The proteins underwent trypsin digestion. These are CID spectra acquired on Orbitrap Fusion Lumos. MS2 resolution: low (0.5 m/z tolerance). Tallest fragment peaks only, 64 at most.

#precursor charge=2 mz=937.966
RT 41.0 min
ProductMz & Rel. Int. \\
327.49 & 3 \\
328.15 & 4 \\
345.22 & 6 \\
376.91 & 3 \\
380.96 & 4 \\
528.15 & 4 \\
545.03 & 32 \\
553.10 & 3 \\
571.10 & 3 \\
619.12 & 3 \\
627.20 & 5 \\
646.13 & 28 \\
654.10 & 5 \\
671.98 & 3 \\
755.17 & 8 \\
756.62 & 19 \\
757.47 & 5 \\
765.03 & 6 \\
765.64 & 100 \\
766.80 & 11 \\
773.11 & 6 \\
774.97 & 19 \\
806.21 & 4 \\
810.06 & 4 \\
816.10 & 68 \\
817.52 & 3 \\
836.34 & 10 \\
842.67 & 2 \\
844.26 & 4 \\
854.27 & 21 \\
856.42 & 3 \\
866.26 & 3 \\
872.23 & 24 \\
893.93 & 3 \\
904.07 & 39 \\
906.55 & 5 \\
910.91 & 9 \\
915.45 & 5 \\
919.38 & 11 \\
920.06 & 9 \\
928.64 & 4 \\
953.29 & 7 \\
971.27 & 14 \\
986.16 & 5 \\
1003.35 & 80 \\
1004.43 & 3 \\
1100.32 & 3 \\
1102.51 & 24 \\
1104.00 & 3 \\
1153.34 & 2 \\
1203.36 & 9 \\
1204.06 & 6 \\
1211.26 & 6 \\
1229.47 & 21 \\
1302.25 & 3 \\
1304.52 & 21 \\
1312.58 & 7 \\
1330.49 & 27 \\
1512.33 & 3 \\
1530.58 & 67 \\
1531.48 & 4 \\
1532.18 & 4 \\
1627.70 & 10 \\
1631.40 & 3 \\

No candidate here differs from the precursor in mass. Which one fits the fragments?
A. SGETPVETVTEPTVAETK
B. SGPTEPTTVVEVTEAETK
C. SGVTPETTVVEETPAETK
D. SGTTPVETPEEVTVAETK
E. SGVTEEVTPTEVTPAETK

SGVTPETTVVEETPAETK (C).

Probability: 99%
Peak annotations:
y3 376.91
y5-NH3 528.15
y5 545.03
b6-H2O 553.10
b6 571.10
y6 646.13
b7-H2O 654.10
b7 671.98
b8-H2O 755.17
y14-H2O²⁺ 756.62
y14²⁺ 765.64
b8 773.11
y7 774.97
y15²⁺ 816.10
a9 844.26
b9-H2O 854.27
b9 872.23
y8 904.07
b10-H2O 953.29
b10 971.27
y9-NH3 986.16
y9 1003.35
y9 M+1 1004.43
b11 1100.32
y10 1102.51
y11 1203.36
b12-H2O 1211.26
b12 1229.47
y12 1304.52
b13-H2O 1312.58
b13 1330.49
y14 1530.58
y14 M+1 1531.48
b16 1627.70